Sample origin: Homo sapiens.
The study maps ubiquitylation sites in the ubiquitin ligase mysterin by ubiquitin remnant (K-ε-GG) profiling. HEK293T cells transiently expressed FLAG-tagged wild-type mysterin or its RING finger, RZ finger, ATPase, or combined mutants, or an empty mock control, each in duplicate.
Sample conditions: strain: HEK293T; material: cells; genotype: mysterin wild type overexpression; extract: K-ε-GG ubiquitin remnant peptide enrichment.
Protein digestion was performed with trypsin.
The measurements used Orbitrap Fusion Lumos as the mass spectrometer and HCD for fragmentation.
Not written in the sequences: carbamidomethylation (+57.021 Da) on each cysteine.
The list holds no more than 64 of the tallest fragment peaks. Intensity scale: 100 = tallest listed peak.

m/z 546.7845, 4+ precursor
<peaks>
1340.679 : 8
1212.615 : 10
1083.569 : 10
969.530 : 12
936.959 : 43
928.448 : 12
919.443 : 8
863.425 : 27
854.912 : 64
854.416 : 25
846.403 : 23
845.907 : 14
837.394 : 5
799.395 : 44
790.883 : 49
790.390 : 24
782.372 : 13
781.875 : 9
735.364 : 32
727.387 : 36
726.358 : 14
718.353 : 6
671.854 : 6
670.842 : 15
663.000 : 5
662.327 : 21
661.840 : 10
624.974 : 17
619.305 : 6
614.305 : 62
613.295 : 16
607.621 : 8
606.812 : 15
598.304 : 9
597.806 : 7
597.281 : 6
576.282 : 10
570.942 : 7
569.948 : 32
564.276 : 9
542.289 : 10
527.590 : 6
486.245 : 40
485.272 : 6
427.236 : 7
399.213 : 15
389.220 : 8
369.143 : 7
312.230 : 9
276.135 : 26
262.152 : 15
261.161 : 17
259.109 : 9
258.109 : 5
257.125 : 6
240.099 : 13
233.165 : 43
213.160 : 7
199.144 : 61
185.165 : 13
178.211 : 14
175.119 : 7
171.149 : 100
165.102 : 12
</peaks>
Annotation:
171.149	a2
175.119	y1
185.165	internal VI-CO
199.144	b2
213.160	internal VI
233.165	internal IF-CO
240.099	internal QE-H2O
257.125	internal QQ
258.109	internal QE
261.161	internal IF
262.152	y2
276.135	internal FQ
312.230	b3
389.220	internal IFQ
399.213	y3
485.272	y7++
486.245	y4
542.289	y8++
597.281	y5-NH3
597.806	y9-H2O++
598.304	y9-NH3++
606.812	y9++
614.305	y5
624.974	y14+++
661.840	y10-H2O++
662.327	y10-NH3++
670.842	y10++
726.358	y11-H2O++
727.387	y6
735.364	y11++
790.390	y12-H2O++
790.883	y12-NH3++
799.395	y12++
854.416	y13-H2O++
854.912	y13-NH3++
863.425	y13++
928.448	y14-NH3++
936.959	y14++
969.530	y7
1083.569	y8
1212.615	y9
1340.679	y10
Ranking:
* VVIFQQEQENK[+114.0429]IQSHSR [0.99]
Modified residues: a diglycine remnant of ubiquitin on K11
Molecular formula: C93H150N30O31
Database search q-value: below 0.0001
From protein: Serine/threonine-protein phosphatase 2A 55 kDa regulatory subunit B alpha isoform (PPP2R2A, P63151)
Measured neutral mass: 2183.109 Da
Stretches of unproven order: none